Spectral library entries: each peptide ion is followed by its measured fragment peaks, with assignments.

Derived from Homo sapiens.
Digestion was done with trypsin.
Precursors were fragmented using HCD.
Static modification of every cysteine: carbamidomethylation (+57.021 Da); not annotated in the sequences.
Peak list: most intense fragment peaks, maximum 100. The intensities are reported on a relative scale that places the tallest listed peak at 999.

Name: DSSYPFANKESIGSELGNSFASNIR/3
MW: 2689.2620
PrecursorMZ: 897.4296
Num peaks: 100
102.055 46 imm E
110.071 49
120.081 78 imm F
129.102 42
130.065 60
136.076 525 imm Y
143.118 53 internal-IG-CO
157.061 38
159.091 44
171.113 41 internal-IG
175.072 66 a2
175.119 98 y1
185.056 61 b2-H2O
199.181 41
203.067 69 b2
217.081 44 internal-ES
217.134 62 internal-PF-CO
223.108 80
244.092 34
245.129 67 internal-PF
254.077 226
256.093 62 internal-GSE-H2O
272.088 529 b3-H2O
274.102 55 internal-GSE
288.203 46 y2
290.098 183 b3
316.165 60 internal-PFA
402.248 76 y3
407.157 108
425.167 81 a4
430.209 51 internal-PFAN
435.151 237 b4-H2O
453.163 65 b4
489.279 229 y4
558.309 61
560.316 313 y5
571.778 58
580.781 56
604.767 34 b11-H2O++
637.327 30
669.331 38
670.320 32 b12++
687.343 35 internal-PFANKE
707.386 349 y6
733.336 44 b14-H2O++
741.031 42
756.357 37
774.381 77
775.372 37
777.387 35 y7-NH3
794.416 293 y7
798.358 36
869.447 37
870.444 43
887.460 83
890.443 38 y8-H2O
891.442 53
892.437 59
908.459 298 y8
944.487 78
945.478 46
947.473 53 y9-H2O
948.454 163 y9-NH3
951.501 35
961.984 48 y18++
965.481 999 y9
997.501 32 y19++
997.989 32
1031.508 41
1061.537 69 y10-NH3
1062.526 53 y20-NH3++
1063.512 45
1071.032 37 y20++
1078.563 259 y10
1102.040 50
1110.553 71 y21-H2O++
1111.053 170 y21-NH3++
1119.566 432 y21++
1139.496 50 b10
1142.553 88
1160.559 113
1201.584 46
1207.600 75 y11
1208.570 88
1226.533 90 b11
1273.640 70
1294.615 62
1321.592 50
1330.658 31
1333.646 36 y13-H2O
1334.660 55 y13-H2O M+1
1338.735 47
1339.638 48
1340.612 38
1351.660 195 y13
1444.672 30
1465.703 44
1551.758 45
1612.670 35
1681.801 43
Certainty: 99%

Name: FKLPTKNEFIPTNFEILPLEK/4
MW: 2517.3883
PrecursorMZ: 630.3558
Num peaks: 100
101.071 45
102.055 168 imm E
103.054 33
104.053 27
110.071 48
120.081 999 imm F
129.102 427 y1-H2O
130.065 25
130.086 52 y1-NH3
136.075 119
147.112 94 y1
155.081 32
159.091 25
171.112 57 internal-PT-CO
173.128 25
175.119 53
181.097 75 internal-PT-H2O
183.149 78 internal-LP-CO
186.123 44 b3-H2O++
187.144 34
197.128 30
199.107 78 internal-PT
199.180 71 internal-IL-CO
201.123 28
211.144 93 internal-LP
215.138 87
227.175 45 internal-IL
231.149 25
233.164 43 internal-FI-CO
234.123 41
235.107 144
240.133 32
243.649 23 y4++
249.122 57 internal-EF-CO
258.143 89 y2-H2O
261.159 25 internal-FI
263.102 183
270.180 60
276.174 164
277.118 98 internal-EF
277.172 25 b7+++
295.140 77 internal-PTN-H2O
313.150 188 internal-PTN
324.227 25 internal-ILP
340.186 117 internal-PLE
371.244 40 b3-H2O
376.186 67
389.252 147 b3
390.201 26 internal-EFI
391.162 31 internal-NEF
391.248 95
391.750 154
415.197 30
432.222 23
440.280 80
453.271 30 internal-EILP
460.220 46 internal-PTNF
468.280 27 y4-H2O
477.233 43
486.291 709 y4
539.304 24
544.240 39
553.305 70 b9++
572.237 42
575.282 25
581.365 28 y5-H2O
589.257 45 internal-PTNFE
591.308 52
595.849 48
599.375 273 y5
609.847 96 b10++
620.858 29
674.355 31
684.439 24
685.442 39
699.888 30 b12-H2O++
709.386 38
712.458 356 y6
717.356 26 internal-PTKNEF
757.407 28 b13-NH3++
765.920 76 b13++
769.430 27
781.492 189
782.495 320
813.424 24
814.456 36
823.493 47 y7-H2O
825.451 25
830.441 158 b14-H2O++
839.439 37
841.501 154 y7
882.548 38
883.541 96
895.459 29 b15-NH3++
943.525 99
988.571 51 y8
996.634 31
1105.605 54 b9
1142.591 32
1218.685 197 b10
Certainty: 99%

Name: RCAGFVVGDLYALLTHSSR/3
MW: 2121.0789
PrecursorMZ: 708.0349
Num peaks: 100
101.071 91
102.056 127
104.053 133
110.072 178 imm H
120.081 868 imm F
129.103 210
130.065 76
133.128 143
136.076 999 imm Y
137.117 124
143.118 91
147.113 75
151.138 71
157.134 75 internal-AL-CO
159.092 240
173.129 60
175.119 111 y1
177.103 188 internal-GF-CO
185.128 71 internal-AL
187.145 69 internal-LT-CO
197.129 62 internal-LT-H2O
199.181 77
200.140 56
201.124 117 internal-DL-CO
205.098 97 internal-GF
215.140 73 internal-LT
221.129 107
229.119 59 internal-DL
232.140 150
233.165 66
235.108 106 internal-YA
240.098 82
242.150 56
243.625 64 y4++
258.108 97
262.119 80
272.125 189 internal-VGD
286.141 61 internal-GDL
294.149 103 y5++
346.172 90 b6++
349.184 205 y3
350.691 68 y6++
357.177 88
381.191 55
395.704 141 b7++
407.231 109 y7++
428.215 60
442.752 137 y8++
481.730 199 b9++
486.243 342 y4
524.282 195 y9++
538.272 188 b10++
580.823 81 y10++
587.290 740 y5
589.819 63
590.319 64
592.266 245 b5
605.804 100
619.804 140 b11++
641.326 82
655.323 148 b12++
663.336 82 a6
676.850 98
691.335 684 b6
700.375 757 y6
702.032 73 prec-H2O+++
702.367 197
706.407 88
716.378 69 y13++
734.361 130
734.863 130
737.374 73
745.385 125
783.895 68
784.397 89
790.402 172 b7
813.460 583 y7
816.421 105
829.463 80
847.423 101 b8
848.419 129
883.935 117
884.497 739 y8
887.455 85 b16++
949.959 63
962.452 980 b9
981.372 65
988.512 56
992.969 61
993.477 87
1020.500 62
1036.492 93
1047.561 488 y9
1069.545 56
1075.537 517 b10
1160.653 72 y10
1238.597 111 b11
1309.636 166 b12
1332.690 145 y12
1422.717 70 b13
Certainty: 99%

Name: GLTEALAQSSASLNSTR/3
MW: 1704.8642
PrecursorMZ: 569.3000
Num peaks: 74
101.071 152 imm Q
102.055 98 imm E
110.072 146
120.081 649
127.087 130
129.066 154
129.102 451
136.076 334
138.432 86
143.118 944 a2
145.061 150
157.061 80
157.134 102
171.077 156
171.113 144 b2
173.092 72
173.129 300
175.119 654 y1
177.101 94
185.129 148
189.087 522
191.277 85
197.128 81
199.180 150
200.103 101
201.122 135
202.082 316
213.088 92
217.082 357
231.098 174
241.081 98
254.149 99 b3-H2O
288.205 130
302.134 280 internal-TEA
329.193 140
363.198 100 y3
422.399 91
435.277 110
459.276 84
460.211 109 y4-NH3
472.919 80
477.240 650 y4
494.798 89
497.954 87
546.284 79
546.541 93
549.704 75
550.302 297
550.542 999
550.792 999
572.351 130
590.322 394 y5
591.306 80
602.807 92
624.655 146
625.332 88
632.076 98
638.347 166 b7-H2O
649.376 108
663.377 155
677.356 871 y6
687.369 109
695.695 112
703.356 104
728.366 122
746.337 98
748.390 381 y7
792.418 110
835.425 442 y8
878.484 90
921.465 507
922.469 745 y9
1050.511 96 y10
1067.520 85
Certainty: 90%